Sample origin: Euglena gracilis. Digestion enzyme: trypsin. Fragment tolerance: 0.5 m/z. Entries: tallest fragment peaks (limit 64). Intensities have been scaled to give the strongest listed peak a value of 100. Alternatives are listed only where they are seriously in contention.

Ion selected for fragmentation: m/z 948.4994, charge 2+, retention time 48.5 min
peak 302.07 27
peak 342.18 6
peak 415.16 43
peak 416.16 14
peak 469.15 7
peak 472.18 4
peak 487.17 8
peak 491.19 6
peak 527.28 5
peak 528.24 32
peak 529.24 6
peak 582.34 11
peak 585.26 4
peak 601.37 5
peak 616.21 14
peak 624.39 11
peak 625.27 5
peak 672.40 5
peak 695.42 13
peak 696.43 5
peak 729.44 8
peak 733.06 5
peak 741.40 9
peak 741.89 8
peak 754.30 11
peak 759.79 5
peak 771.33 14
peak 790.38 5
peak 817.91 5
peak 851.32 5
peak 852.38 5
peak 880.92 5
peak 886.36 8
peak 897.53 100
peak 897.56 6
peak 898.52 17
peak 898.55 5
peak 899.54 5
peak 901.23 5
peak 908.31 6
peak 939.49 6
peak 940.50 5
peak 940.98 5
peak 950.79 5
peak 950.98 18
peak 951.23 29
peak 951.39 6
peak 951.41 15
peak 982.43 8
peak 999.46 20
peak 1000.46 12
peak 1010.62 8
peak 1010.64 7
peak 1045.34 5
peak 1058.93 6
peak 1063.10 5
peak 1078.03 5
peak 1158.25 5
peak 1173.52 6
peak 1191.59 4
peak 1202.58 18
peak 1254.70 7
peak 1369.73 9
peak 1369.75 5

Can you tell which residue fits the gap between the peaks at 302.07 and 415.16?
Spacing 113.09 -> leucine or isoleucine (L/I), residue mass 113.08.

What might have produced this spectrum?
DGEIINEDLPAGAELIVK
Confidence: 99%

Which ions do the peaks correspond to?
302.07 [b3], 342.18 [y3-17], 415.16 [b4], 416.16 [b4 isotope], 528.24 [b5], 529.24 [b5 isotope], 601.37 [y5], 624.39 [b6-18], 672.40 [y6], 729.44 [y7], 741.40 [y14^2+], 754.30 [b7-17], 771.33 [b7], 886.36 [b8], 897.53 [y9], 939.49 [parent-18^2+], 982.43 [b9-17], 999.46 [b9], 1000.46 [b9 isotope], 1010.62 [y10], 1254.70 [y12]

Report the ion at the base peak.
The ion y9 accounts for m/z 897.53: the last 9 residues (PAGAELIVK), charge 1+.